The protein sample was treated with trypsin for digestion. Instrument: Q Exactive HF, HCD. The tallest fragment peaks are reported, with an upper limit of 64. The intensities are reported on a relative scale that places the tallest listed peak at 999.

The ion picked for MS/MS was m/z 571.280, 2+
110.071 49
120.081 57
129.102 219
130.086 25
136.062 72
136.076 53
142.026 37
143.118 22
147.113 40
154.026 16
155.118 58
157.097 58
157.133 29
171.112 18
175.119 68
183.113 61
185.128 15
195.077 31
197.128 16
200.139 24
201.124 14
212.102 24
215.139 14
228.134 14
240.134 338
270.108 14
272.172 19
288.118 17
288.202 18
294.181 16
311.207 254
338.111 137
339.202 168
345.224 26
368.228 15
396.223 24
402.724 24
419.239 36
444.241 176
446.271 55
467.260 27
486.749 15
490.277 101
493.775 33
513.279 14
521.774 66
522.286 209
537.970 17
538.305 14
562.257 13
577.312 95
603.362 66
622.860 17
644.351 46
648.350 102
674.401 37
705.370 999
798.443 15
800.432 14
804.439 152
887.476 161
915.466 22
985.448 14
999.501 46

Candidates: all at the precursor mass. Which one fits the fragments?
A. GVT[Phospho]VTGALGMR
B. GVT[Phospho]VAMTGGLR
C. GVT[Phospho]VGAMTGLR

C, namely GVT[Phospho]VGAMTGLR. How many b and y ions does each candidate match? 7 for A, 9 for B and 12 for C.

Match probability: 99%
Annotation: 129.102: a2, 143.118: int GL-CO, 157.097: b2, 171.112: int GL, 175.119: y1, 228.134: int VGA, 240.134: b3-H3PO4, 288.202: y2, 338.111: b3, 339.202: b4-H3PO4, 345.224: y3, 396.223: b5-H3PO4, 402.724: y8 2+, 444.241: y9-H3PO4 2+, 446.271: y4, 467.260: b6-H3PO4, 493.775: y10-H3PO4 2+, 522.286: p-H3PO4 2+, 577.312: y5, 648.350: y6, 705.370: y7, 804.439: y8, 887.476: y9-H3PO4, 985.448: y9